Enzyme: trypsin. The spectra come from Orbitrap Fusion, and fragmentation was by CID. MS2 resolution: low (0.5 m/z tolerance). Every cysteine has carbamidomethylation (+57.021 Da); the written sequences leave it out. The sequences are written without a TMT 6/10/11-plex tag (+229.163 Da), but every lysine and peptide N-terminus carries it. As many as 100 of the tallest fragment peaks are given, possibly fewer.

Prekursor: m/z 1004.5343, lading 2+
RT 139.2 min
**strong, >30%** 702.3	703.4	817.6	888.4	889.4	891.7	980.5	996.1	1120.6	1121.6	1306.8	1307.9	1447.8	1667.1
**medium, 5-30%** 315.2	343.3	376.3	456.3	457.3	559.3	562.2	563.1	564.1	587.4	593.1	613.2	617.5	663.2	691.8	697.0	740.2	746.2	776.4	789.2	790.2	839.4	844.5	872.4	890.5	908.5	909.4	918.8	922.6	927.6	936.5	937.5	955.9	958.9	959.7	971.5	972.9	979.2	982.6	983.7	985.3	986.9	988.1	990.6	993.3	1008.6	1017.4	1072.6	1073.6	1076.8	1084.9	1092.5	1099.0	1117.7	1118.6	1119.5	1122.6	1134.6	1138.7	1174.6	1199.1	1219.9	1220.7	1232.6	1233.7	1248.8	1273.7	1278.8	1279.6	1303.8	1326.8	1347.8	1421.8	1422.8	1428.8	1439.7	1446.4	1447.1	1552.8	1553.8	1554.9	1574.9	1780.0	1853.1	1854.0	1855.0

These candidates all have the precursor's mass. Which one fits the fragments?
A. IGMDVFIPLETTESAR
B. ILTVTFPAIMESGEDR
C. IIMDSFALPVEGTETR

It's C: IIMDSFALPVEGTETR.

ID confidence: 0.99
Interpreted peaks: 315.2 [a1] | 343.3 [b1] | 456.3 [b2] | 457.3 [b2 M+1] | 587.4 [b3] | 702.3 [b4] | 703.4 [b4 M+1] | 888.4 [y8] | 889.4 [y8 M+1] | 908.5 [a6] | 936.5 [b6] | 937.5 [b6 M+1] | 1072.6 [y10] | 1120.6 [b8] | 1121.6 [b8 M+1] | 1306.8 [y12] | 1421.8 [y13] | 1552.8 [y14]